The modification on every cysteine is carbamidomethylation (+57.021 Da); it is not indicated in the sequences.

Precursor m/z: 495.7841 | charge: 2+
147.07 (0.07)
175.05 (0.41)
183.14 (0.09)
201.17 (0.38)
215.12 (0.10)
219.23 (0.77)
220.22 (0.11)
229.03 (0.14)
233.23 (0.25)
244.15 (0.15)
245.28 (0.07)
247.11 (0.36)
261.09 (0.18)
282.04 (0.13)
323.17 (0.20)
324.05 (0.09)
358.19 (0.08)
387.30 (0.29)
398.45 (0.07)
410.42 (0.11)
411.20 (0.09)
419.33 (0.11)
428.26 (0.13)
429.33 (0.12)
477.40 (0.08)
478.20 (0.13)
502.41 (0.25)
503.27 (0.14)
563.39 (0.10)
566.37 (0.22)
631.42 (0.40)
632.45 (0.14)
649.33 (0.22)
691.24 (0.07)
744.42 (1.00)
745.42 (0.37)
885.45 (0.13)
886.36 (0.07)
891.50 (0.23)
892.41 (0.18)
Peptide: DMLEKKVK
How sure: 0.95
Error: -4.3 ppm
Explained intensity: 38%
Backbone bonds with an ion: 4 of 7
From protein: Putative heat shock protein HSP 90-alpha A5 (HSP90AA5P, Q58FG0)
Organism: Homo sapiens
Peak annotations: {"147.07": "y1", "502.41": "y4", "631.42": "y5", "744.42": "y6", "247.11": "b2", "229.03": "b2-18", "219.23": "a2", "632.45": "y5 M+1"}

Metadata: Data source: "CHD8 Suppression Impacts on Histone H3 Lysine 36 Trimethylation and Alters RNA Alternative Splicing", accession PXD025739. This one is from Homo sapiens. For digestion, trypsin was used. Fragmentation by HCD; spectra measured on Orbitrap Fusion. Low-resolution MS/MS; allow 0.5 m/z on fragment masses.